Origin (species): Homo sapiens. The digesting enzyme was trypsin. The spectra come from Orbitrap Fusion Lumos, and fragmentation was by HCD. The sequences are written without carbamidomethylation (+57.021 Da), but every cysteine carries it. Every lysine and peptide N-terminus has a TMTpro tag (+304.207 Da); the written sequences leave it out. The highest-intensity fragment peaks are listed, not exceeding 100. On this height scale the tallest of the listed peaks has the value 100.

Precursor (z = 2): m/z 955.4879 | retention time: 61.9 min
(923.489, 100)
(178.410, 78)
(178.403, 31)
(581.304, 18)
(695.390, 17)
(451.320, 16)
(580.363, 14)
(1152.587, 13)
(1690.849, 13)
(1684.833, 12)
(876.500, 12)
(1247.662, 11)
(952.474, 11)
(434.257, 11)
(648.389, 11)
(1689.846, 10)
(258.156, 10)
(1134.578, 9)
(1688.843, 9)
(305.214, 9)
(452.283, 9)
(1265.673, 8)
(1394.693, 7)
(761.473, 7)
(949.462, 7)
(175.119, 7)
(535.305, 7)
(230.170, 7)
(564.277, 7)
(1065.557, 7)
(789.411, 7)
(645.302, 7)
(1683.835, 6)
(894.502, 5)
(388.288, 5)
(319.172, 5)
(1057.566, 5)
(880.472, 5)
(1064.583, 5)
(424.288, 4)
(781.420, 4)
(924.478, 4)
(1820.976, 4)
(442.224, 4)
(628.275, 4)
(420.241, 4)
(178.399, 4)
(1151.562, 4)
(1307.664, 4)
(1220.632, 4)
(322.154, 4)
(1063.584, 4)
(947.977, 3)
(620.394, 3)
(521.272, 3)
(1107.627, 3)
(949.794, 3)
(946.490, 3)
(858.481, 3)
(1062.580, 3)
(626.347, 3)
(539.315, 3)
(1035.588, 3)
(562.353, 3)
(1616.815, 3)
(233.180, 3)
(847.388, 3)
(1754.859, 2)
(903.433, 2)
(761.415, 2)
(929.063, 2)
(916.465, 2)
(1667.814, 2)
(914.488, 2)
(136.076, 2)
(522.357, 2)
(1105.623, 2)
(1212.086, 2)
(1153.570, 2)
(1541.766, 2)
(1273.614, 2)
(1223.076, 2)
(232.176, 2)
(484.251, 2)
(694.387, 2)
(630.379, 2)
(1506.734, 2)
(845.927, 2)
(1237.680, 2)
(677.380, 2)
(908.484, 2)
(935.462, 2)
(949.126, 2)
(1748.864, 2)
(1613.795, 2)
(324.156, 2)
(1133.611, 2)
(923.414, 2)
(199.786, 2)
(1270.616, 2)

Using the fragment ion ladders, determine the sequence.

The 2+ precursor at m/z 955.4879 corresponds to a neutral mass of 1908.961 Da.

We read the y series from the C-terminus, starting from water plus a proton (19.018):
y1 175.119: +156.101 = R
y2 322.154: +147.035 = M(+15.99)
y ion 645.302: +323.148 = a gap that may be H + W (this step gives no order)
MH+ - last y ion: 1264.67 = an unread stretch

b ladder, read from the N-terminal end, beginning with a proton (1.007):
b1 452.283: +451.276 = F with the terminal +304.21
b2 539.315: +87.032 = S
b3 626.347: +87.032 = S
b4 789.411: +163.064 = Y
b5 952.474: +163.063 = Y
b6 1065.557: +113.083 = L/I
b7 1152.587: +87.030 = S
b8 1265.673: +113.086 = L/I

Reading, N- to C-terminus: FSSYYLSL[323.148]M[Oxidation]R (unresolved stretches are given as masses). L stands for leucine or isoleucine, which have the same mass.

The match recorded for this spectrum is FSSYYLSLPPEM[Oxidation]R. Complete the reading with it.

Gap 323.148 -> PPE (323.148)
The whole peptide comes to 1908.962 Da, against 1908.961 measured.

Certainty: near certain
Assignments: imm(Y) at 136.076; y1 at 175.119; y2-CH4SO at 258.156; intact tag at 305.214; y2 at 322.154; a1 at 424.288; b1 at 452.283; y4-CH4SO at 484.251; b2 at 539.315; y5-CH4SO at 581.304; b3 at 626.347; y5-NH3 at 628.275; y5 at 645.302; y6-CH4SO at 694.387; a4 at 761.415; y7-CH4SO at 781.420; b4 at 789.411; y8-CH4SO at 894.502; precursor-CH4SO^2 at 923.489; a5 at 924.478; precursor-H2O^2 at 946.490; b5 at 952.474; y9-CH4SO at 1057.566; b6 at 1065.557; b7-H2O at 1134.578; b7 at 1152.587; y10-CH4SO at 1220.632; a8 at 1237.680; b8-H2O at 1247.662; b8 at 1265.673; y11-CH4SO at 1307.664; y12-CH4SO at 1394.693